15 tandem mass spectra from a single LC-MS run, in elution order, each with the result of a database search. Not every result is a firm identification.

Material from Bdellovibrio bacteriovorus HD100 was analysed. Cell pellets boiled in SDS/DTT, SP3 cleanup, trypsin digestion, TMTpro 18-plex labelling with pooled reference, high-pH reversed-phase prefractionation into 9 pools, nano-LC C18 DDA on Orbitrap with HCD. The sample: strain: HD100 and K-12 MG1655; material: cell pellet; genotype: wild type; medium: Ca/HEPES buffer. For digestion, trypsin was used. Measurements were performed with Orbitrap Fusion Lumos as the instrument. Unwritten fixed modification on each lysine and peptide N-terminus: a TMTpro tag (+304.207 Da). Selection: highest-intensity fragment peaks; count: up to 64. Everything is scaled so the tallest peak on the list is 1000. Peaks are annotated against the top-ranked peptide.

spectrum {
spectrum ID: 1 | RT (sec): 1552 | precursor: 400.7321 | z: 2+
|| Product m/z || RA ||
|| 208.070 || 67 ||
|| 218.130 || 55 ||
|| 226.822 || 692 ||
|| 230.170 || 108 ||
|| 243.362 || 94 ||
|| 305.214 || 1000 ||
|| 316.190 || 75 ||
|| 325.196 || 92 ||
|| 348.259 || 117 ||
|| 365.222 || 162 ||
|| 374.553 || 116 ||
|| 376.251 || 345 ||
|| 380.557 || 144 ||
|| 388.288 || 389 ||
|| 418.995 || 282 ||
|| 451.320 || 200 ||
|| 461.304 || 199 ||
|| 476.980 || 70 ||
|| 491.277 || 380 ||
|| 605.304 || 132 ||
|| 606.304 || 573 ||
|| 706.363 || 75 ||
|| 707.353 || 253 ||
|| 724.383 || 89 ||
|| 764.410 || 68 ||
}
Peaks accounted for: none
Best candidate: none found
Measured neutral mass: 799.450 Da

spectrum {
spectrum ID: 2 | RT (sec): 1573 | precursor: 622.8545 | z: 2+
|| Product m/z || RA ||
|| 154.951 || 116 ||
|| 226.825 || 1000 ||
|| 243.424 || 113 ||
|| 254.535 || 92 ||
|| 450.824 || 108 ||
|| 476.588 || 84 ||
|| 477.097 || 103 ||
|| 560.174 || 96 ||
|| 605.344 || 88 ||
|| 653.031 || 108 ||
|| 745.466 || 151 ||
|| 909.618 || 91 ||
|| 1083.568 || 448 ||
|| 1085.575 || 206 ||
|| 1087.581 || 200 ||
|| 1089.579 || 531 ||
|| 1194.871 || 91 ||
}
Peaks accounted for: none
Best candidate: none found
Measured neutral mass: 1243.694 Da

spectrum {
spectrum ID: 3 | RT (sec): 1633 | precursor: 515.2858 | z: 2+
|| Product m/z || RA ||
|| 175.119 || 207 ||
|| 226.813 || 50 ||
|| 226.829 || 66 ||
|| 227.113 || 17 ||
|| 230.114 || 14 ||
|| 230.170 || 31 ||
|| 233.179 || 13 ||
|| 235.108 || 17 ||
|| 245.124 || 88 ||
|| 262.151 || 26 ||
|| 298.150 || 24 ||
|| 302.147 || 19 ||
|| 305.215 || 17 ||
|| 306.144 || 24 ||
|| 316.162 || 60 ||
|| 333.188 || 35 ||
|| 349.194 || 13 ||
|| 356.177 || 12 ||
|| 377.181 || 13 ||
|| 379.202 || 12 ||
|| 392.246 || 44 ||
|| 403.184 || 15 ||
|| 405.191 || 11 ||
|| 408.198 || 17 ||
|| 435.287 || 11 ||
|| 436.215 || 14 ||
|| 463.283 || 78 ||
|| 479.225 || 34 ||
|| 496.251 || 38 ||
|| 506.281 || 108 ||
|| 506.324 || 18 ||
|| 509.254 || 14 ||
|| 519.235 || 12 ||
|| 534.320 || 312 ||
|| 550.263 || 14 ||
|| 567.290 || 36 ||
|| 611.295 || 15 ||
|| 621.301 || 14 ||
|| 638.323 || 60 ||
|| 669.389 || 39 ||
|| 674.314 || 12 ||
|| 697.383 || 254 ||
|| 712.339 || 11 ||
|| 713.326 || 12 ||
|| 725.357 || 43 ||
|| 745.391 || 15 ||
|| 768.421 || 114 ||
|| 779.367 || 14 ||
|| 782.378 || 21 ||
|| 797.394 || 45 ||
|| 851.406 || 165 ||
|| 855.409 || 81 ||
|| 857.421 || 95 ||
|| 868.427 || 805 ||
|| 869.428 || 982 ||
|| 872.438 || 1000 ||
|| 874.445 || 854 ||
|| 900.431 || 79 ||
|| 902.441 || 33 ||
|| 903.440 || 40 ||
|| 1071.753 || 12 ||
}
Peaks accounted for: y1 +R (175.119); y2 +S (262.151); y3 +A (333.188); y4 +Y (496.251); y5 +A (567.290); y6 +A (638.323); b1 +S (392.246); b2 +A (463.283); b3 +A (534.320); b4 +Y (697.383); b5 +A (768.421); y2-NH3 (245.124); y3-NH3 (316.162); y4-NH3 (479.225); y5-NH3 (550.263); y6-NH3 (621.301); a2 (435.287); a3 (506.324); a4 (669.389); p-H2O^2+ (506.281); int(AAY) (306.144); int(AAYA) (377.181); cleaved tag (305.215)
Best candidate: SAAYASR
P(correct): 95%
Other candidates: -
Intensity explained: 26%; Measured neutral mass: 1028.557 Da

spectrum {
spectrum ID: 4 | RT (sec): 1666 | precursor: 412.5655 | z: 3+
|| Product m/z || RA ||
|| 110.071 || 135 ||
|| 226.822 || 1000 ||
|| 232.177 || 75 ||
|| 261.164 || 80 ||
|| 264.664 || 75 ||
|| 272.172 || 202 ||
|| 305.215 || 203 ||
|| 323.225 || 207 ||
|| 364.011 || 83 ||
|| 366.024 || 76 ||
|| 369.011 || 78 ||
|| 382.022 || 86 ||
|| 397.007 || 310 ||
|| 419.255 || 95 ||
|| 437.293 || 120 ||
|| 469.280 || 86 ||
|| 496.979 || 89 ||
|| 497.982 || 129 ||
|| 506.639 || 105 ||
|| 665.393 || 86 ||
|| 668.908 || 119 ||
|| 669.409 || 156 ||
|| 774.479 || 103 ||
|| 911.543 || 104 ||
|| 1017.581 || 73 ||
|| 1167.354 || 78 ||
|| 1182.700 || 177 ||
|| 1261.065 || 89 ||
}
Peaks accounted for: none
Best candidate: unassigned
Measured neutral mass: 1234.675 Da

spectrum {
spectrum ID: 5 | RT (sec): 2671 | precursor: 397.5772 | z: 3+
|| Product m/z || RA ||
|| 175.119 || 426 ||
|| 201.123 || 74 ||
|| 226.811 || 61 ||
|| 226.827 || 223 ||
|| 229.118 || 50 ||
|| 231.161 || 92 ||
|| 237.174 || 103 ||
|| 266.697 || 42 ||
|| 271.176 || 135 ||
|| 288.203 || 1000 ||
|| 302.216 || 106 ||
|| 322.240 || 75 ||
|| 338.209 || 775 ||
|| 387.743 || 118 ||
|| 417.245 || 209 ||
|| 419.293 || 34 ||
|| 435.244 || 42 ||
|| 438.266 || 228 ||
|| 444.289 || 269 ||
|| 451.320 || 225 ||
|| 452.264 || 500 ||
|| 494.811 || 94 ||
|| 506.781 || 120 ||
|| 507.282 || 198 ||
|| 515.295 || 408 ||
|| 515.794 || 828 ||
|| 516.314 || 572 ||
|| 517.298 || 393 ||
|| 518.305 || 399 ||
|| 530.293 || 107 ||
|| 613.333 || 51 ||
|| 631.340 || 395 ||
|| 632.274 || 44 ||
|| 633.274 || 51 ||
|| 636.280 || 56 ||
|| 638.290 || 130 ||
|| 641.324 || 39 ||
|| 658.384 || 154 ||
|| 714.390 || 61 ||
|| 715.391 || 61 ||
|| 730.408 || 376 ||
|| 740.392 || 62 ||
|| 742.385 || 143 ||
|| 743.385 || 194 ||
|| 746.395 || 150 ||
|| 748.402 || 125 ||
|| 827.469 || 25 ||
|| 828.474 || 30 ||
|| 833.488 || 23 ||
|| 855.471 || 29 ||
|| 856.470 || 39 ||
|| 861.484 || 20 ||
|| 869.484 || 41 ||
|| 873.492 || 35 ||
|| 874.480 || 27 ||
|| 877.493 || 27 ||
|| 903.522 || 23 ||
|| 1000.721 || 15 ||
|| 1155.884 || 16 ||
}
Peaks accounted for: y1 +R (175.119); y2 +L (288.203); y3 +E (417.245); y4 +V (516.314); y5 +D (631.340); y6 +V (730.408); b1^2+ +R (231.161); b3^2+ +VD (338.209); b4^2+ +V (387.743); b5 +E (903.522); b5^2+ (452.264); y2-NH3 (271.176); y5-H2O (613.333); b3-NH3 (658.384); int(VE-CO) (201.123); int(VE) (229.118)
Best candidate: RVDVELR
P(correct): 98%
Other candidates: -
Intensity explained: 48%; Measured neutral mass: 1189.710 Da

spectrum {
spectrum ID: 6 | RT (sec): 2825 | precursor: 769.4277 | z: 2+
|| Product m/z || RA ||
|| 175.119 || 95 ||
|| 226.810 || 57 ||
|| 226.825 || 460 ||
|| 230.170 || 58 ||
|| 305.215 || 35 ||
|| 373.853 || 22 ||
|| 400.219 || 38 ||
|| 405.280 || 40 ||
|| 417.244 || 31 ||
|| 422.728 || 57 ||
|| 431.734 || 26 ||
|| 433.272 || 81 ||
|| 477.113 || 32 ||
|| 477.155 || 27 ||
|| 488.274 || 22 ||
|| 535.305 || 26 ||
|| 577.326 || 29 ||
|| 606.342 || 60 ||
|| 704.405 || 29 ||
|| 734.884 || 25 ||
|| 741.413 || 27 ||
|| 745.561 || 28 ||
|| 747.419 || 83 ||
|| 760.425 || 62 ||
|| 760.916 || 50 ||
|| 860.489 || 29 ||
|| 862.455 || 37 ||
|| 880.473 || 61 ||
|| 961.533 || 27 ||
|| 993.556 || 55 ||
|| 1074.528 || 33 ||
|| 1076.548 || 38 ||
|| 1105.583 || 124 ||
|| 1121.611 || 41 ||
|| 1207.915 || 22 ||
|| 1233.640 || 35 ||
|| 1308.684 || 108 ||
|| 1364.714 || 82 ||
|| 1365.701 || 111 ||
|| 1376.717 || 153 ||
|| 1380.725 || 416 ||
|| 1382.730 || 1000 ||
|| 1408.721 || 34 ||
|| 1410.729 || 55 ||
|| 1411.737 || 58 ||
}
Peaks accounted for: y1 +R (175.119); y3 +LE (417.244); y7 (860.489); y8 +T (961.533); y10 +GS (1105.583); b1 +Q (433.272); b3 +GS (577.326); b6 +TTT (880.473); b7 +L (993.556); b8 +Q (1121.611); y3-NH3 (400.219); b6-H2O (862.455); a1 (405.280); p-H2O^2+ (760.425); p-NH3^2+ (760.916); cleaved tag (305.215)
Best candidate: QGSTTTLQLER
P(correct): 95%
Other candidates: -
Intensity explained: 21%; Measured neutral mass: 1536.841 Da

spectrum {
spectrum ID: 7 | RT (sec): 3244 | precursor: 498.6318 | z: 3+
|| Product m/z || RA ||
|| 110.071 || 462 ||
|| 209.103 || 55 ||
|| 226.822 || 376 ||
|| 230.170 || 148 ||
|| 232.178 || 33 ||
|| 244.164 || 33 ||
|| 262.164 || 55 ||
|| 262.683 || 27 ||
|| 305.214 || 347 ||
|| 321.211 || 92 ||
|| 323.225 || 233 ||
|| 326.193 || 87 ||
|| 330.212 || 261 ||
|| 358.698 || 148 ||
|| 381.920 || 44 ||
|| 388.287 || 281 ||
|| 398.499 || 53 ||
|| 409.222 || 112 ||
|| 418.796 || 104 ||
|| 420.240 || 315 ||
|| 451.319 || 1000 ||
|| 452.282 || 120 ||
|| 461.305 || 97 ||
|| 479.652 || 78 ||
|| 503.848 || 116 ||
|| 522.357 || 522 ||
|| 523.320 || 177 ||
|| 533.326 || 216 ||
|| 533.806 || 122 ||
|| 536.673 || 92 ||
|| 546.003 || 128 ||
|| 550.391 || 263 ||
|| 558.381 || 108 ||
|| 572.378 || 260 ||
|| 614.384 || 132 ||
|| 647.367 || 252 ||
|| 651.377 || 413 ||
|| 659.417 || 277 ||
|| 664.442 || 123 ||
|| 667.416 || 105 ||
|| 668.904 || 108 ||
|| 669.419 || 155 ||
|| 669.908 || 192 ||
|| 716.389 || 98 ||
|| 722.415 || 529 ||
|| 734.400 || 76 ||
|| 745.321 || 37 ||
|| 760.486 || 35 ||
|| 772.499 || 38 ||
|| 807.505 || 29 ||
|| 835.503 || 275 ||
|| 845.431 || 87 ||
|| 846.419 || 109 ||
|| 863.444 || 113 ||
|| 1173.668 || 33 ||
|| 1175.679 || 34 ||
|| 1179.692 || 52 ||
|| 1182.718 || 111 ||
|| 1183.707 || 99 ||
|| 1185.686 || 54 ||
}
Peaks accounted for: none
Best candidate: no reliable match
Measured neutral mass: 1492.874 Da

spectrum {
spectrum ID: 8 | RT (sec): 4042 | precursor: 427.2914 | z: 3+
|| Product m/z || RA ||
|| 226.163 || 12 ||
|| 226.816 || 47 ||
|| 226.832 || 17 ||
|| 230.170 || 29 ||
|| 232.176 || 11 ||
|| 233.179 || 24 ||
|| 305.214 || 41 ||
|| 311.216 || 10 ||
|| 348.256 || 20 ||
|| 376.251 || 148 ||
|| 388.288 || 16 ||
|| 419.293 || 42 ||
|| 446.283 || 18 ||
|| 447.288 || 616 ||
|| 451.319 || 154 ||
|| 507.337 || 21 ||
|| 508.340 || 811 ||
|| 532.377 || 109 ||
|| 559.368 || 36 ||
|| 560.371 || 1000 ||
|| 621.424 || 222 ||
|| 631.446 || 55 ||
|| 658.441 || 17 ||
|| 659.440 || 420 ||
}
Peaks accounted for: y1 +K (451.319); y1^2+ (226.163); y2 +G (508.340); y3 +L (621.424); y3^2+ (311.216); b1 +A (376.251); b2 +A (447.288); b3 +L (560.371); b4 +V (659.440); a1 (348.256); a2 (419.293); a3 (532.377); a4 (631.446); cleaved tag (305.214)
Best candidate: AALVLGK
P(correct): 95%
Other candidates: -
Intensity explained: 94%; Measured neutral mass: 1278.852 Da

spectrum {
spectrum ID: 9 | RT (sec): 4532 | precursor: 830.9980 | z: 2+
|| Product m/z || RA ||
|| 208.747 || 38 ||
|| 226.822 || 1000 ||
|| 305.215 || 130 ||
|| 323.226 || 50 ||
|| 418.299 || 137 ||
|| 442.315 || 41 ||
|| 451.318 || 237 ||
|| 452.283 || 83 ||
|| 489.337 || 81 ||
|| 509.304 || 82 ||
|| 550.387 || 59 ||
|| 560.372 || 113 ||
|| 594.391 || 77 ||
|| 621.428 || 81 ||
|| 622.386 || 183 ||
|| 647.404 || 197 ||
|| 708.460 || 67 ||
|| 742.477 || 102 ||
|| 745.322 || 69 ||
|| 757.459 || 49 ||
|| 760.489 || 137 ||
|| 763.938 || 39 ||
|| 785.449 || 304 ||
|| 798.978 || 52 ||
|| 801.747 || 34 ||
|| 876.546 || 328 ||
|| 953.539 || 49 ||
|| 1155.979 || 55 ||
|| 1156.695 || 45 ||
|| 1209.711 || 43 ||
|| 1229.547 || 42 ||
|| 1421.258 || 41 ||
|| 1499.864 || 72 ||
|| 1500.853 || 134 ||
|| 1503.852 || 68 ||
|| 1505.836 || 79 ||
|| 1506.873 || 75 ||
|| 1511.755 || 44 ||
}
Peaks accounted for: y1 +K (451.318); y2 +V (550.387); y3 +A (621.428); y4 +S (708.460); y6 +PA (876.546); y9 +GLY (1209.711); b1 +F (452.283); b2 +G (509.304); b3 +L (622.386); b4 +Y (785.449); b6 +PA (953.539); a3 (594.391); a4 (757.459); cleaved tag (305.215)
Best candidate: FGLYPASAVK
P(correct): 99%
Other candidates: -
Intensity explained: 39%; Measured neutral mass: 1659.981 Da

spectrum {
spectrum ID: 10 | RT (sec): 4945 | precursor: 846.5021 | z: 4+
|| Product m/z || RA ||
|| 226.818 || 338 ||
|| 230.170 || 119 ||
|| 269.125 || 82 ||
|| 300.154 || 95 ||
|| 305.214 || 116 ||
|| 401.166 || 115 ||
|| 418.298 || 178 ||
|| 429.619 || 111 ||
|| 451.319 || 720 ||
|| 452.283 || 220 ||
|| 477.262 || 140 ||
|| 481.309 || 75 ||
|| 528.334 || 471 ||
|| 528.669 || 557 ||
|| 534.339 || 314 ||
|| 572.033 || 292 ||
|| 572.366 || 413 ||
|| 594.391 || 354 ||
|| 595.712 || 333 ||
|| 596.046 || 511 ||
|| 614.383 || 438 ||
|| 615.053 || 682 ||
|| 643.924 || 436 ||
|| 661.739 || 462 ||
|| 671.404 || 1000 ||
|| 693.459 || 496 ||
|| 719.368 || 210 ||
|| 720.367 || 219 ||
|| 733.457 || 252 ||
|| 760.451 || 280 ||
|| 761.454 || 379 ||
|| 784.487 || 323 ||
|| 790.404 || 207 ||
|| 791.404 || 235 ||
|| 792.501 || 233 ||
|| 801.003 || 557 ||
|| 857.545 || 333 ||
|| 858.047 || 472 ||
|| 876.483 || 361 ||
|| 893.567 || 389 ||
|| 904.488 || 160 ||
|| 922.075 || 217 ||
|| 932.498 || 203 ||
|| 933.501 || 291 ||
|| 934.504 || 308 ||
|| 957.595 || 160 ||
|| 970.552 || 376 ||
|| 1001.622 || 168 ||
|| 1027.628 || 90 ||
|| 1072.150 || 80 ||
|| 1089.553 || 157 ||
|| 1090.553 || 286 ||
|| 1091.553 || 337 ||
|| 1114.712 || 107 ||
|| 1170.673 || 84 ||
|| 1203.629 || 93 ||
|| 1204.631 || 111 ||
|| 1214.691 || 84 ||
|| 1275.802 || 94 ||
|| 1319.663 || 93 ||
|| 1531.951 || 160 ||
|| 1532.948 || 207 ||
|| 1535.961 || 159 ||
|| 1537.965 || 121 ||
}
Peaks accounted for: y1 +K (451.319); y2 +Y (614.383); y3 +G (671.404); y4 +L (784.487); y6 +GE (970.552); y8 +SL (1170.673); b3^2+ +KHS (481.309); b5^2+ +II (594.391); b6^2+ +V (643.924); b6^3+ (429.619); b7^2+ +V (693.459); b10^2+ +GTG (801.003); b10^3+ (534.339); b11^2+ +L (857.545); b11^3+ (572.033); b12^3+ +A (595.712); y6-NH3^2+ (477.262); int(LGE) (300.154); cleaved tag (305.214); b11^3+ iso1 (572.366); b12^3+ iso1 (596.046); b11^2+ iso1 (858.047)
Best candidate: KHSIIVVGTGLAGASAAASLGELGYK
P(correct): 99%
Other candidates: -
Intensity explained: 45%; Measured neutral mass: 3381.979 Da

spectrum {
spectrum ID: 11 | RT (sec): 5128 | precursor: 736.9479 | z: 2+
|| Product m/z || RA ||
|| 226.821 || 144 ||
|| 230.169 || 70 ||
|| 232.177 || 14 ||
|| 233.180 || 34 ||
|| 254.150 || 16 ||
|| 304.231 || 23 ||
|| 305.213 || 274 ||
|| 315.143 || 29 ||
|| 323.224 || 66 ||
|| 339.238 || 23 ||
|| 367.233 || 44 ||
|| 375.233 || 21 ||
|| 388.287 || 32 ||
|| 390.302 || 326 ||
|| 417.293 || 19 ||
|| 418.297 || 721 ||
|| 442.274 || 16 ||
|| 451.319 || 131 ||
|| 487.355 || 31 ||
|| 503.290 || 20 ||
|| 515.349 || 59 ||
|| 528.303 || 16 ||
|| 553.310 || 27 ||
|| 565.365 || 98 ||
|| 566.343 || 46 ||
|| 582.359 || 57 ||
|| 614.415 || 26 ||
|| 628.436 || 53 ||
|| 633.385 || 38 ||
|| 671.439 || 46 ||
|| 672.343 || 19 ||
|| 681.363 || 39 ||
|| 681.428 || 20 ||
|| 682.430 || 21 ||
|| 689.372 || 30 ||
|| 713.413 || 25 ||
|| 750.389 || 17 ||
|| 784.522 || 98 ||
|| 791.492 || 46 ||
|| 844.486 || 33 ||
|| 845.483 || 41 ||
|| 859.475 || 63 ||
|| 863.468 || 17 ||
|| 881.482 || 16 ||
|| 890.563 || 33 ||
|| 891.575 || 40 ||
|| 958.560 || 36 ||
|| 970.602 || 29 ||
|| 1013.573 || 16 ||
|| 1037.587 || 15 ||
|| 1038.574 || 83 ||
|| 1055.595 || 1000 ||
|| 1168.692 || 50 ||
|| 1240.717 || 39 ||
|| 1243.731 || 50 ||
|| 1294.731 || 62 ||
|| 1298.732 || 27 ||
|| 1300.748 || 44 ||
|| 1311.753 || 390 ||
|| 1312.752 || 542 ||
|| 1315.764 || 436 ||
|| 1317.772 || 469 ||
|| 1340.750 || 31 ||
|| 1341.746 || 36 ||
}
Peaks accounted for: y3 +SIR (375.233); y4 +Q (503.290); y5 +W (689.372); y7 +GL (859.475); y9 +PV (1055.595); y9^2+ (528.303); b1 +I (418.297); b2 +P (515.349); b3 +V (614.415); b4 +G (671.439); b5 +L (784.522); b6 +W (970.602); y5-NH3 (672.343); y9-H2O (1037.587); y9-NH3 (1038.574); a1 (390.302); a2 (487.355); int(PVG) (254.150); int(WQ) (315.143); int(PVGL) (367.233); int(PVGLW) (553.310); cleaved tag (305.213)
Best candidate: IPVGLWQSIR
P(correct): 95%
Other candidates: -
Intensity explained: 47%; Measured neutral mass: 1471.881 Da

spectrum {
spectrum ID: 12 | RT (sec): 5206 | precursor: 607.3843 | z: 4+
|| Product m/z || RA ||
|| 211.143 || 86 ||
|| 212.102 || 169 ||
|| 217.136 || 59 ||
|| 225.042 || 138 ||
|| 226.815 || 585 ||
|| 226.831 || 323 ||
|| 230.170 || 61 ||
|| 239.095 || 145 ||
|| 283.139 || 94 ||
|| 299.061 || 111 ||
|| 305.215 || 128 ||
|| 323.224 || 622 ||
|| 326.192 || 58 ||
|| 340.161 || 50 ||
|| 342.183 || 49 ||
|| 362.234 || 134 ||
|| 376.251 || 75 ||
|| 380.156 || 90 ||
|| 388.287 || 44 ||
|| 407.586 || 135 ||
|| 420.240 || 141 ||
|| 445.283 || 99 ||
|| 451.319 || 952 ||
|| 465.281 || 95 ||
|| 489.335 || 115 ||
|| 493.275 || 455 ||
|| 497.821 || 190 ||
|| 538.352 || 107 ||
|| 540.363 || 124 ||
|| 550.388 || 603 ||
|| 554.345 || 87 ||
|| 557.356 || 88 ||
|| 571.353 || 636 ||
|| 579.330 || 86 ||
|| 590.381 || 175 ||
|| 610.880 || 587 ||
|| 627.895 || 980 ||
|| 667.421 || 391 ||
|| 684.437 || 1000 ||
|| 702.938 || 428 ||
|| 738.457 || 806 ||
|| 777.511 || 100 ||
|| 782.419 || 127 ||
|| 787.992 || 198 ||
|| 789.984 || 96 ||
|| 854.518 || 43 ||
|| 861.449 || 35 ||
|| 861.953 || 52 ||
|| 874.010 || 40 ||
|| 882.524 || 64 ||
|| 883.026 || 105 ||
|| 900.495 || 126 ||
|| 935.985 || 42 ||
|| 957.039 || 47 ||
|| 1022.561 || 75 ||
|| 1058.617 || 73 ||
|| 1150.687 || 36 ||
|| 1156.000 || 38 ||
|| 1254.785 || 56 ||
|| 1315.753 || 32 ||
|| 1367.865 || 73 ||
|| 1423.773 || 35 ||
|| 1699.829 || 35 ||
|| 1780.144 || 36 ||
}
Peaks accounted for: y1 +K (451.319); y2 +V (550.388); y5 +GGL (777.511); b3^2+ +KAW (497.821); b4^2+ +F (571.353); b5 +L (1254.785); b5^2+ (627.895); b6 +L (1367.865); b6^2+ (684.437); b8^2+ +PN (789.984); b11^2+ +AGG (882.524); b11-NH3^2+ (874.010); int(PNA) (283.139); int(PNAG) (340.161); cleaved tag (305.215); b11^2+ iso1 (883.026)
Best candidate: KAWFLLPNAGGLVK
P(correct): 95%
Other candidates: -
Intensity explained: 40%; Measured neutral mass: 2425.508 Da

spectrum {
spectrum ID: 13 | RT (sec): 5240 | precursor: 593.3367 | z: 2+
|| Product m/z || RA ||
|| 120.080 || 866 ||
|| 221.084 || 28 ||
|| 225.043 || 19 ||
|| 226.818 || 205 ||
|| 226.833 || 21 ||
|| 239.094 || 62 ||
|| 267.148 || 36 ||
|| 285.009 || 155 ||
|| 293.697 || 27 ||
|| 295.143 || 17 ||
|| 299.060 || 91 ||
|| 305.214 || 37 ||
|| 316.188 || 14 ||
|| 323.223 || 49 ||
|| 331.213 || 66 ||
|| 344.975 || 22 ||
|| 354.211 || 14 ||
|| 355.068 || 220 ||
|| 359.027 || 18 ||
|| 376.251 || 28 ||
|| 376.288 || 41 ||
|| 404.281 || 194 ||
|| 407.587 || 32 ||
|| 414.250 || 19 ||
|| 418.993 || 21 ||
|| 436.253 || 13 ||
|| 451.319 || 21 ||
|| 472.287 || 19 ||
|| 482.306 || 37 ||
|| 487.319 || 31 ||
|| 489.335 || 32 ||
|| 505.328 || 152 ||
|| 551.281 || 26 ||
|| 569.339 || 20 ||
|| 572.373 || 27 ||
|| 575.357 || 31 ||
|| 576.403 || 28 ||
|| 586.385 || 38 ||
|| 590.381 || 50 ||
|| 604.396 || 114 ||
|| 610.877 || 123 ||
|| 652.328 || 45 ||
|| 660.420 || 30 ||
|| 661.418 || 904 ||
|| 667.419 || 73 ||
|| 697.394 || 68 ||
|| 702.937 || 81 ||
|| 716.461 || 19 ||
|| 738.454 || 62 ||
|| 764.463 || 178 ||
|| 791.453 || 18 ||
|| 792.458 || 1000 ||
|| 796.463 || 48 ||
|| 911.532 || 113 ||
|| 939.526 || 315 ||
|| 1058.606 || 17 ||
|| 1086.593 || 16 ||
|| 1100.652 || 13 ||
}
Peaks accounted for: none
Best candidate: not identified
Measured neutral mass: 1184.659 Da

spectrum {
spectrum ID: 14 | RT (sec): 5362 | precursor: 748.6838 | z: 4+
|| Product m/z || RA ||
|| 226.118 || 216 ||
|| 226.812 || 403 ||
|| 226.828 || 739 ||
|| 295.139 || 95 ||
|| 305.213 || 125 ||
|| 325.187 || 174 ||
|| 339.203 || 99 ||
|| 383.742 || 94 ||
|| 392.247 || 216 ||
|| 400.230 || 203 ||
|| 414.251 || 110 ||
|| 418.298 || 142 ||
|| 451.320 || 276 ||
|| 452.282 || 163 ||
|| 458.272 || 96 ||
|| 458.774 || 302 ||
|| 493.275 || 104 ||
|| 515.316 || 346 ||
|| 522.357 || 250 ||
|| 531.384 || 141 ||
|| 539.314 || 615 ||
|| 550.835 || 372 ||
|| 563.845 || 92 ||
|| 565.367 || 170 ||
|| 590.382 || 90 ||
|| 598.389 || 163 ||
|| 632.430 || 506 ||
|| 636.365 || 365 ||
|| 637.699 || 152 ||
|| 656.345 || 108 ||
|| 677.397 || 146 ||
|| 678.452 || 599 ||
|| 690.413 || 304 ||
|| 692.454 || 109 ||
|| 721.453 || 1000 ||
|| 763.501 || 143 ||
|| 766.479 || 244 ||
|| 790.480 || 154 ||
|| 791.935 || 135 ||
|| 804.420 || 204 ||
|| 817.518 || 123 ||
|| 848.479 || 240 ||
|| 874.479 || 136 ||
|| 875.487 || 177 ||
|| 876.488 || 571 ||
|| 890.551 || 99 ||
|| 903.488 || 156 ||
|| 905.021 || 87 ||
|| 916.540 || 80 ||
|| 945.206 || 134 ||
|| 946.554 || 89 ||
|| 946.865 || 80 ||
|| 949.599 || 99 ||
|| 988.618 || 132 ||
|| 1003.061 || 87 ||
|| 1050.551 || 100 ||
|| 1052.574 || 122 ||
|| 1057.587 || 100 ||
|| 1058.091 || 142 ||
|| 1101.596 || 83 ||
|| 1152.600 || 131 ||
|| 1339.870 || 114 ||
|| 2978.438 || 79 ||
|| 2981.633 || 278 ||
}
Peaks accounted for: none
Best candidate: unknown
Measured neutral mass: 2990.706 Da

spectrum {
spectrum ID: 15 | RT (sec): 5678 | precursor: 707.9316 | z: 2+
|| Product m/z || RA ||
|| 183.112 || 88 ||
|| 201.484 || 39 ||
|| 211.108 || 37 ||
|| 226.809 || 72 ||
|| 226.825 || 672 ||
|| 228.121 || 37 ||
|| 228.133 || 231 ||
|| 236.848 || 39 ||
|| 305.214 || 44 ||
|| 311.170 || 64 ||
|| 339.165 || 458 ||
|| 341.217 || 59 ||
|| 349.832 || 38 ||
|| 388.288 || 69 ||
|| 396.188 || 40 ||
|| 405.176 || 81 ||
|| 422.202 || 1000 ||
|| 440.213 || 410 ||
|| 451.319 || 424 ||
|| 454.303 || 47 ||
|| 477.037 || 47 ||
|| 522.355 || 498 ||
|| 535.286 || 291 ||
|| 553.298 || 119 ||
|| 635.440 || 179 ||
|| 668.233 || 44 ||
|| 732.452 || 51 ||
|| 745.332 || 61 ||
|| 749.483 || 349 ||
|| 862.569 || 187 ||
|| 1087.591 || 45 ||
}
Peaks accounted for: none
Best candidate: none found
Measured neutral mass: 1413.849 Da